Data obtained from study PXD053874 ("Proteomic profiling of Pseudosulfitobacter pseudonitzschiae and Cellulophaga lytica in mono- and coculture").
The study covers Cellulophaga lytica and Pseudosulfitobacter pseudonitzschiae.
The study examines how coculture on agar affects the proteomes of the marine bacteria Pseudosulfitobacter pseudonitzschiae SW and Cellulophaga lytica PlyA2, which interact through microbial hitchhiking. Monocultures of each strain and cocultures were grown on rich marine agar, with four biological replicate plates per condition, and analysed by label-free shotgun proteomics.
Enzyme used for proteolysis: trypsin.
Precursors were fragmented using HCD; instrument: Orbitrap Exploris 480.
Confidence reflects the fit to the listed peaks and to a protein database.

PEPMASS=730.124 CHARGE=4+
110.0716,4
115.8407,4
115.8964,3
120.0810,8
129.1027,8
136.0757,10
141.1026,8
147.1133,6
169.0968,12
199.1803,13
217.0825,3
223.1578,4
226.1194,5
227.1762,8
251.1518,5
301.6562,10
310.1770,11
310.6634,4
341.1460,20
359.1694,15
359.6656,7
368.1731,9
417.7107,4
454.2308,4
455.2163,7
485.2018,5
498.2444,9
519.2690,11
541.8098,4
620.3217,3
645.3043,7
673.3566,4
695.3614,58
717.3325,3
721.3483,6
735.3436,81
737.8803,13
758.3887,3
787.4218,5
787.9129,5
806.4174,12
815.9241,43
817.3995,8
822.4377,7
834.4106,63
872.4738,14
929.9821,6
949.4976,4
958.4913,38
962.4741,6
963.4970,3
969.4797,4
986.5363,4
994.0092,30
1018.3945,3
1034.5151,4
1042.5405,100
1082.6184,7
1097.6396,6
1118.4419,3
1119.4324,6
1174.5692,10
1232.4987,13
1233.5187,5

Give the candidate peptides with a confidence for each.
* HIGPNTDVPAGDIGVGGREIGFLFGMYK | 0.99

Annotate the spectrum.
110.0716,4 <immonium H>
115.8407,4 <?>
115.8964,3 <?>
120.0810,8 <immonium F>
129.1027,8 <y1-H2O+>
136.0757,10 <immonium Y>
141.1026,8 <int(PA-CO)>
147.1133,6 <y1+>
169.0968,12 <int(PA)>
199.1803,13 <?>
217.0825,3 <int(TD)>
223.1578,4 <a2+>
226.1194,5 <int(PAG)>
227.1762,8 <?>
251.1518,5 <b2+>
301.6562,10 <b6-H2O++>
310.1770,11 <y2+>
310.6634,4 <b6++>
341.1460,20 <int(PAGD)>
359.1694,15 <b7-H2O++>
359.6656,7 <b7-NH3++>
368.1731,9 <b7++>
417.7107,4 <b8++>
454.2308,4 <int(PAGDI)>
455.2163,7 <?>
485.2018,5 <?>
498.2444,9 <y4+>
519.2690,11 <b5+>
541.8098,4 <?>
620.3217,3 <b6+>
645.3043,7 <y5+>
673.3566,4 <?>
695.3614,58 <y20+++>
717.3325,3 <b7-H2O+>
721.3483,6 <?>
735.3436,81 <b7+>
737.8803,13 <y13++>
758.3887,3 <y6+>
787.4218,5 <y14++>
787.9129,5 <?>
806.4174,12 <a8+>
815.9241,43 <y15++>
817.3995,8 <b8-NH3+>
822.4377,7 <?>
834.4106,63 <b8+>
872.4738,14 <y16++>
929.9821,6 <y17++>
949.4976,4 <y18-H2O++>
958.4913,38 <y18++>
962.4741,6 <y8+>
963.4970,3 <?>
969.4797,4 <?>
986.5363,4 <?>
994.0092,30 <y19++>
1018.3945,3 <?>
1034.5151,4 <?>
1042.5405,100 <y20++>
1082.6184,7 <?>
1097.6396,6 <?>
1118.4419,3 <?>
1119.4324,6 <?>
1174.5692,10 <b12+>
1232.4987,13 <?>
1233.5187,5 <?>

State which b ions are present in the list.
b2, b5, b6, b7, b8 and b12.

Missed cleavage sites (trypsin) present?
Missed cleavages: 1; C-terminal to R18.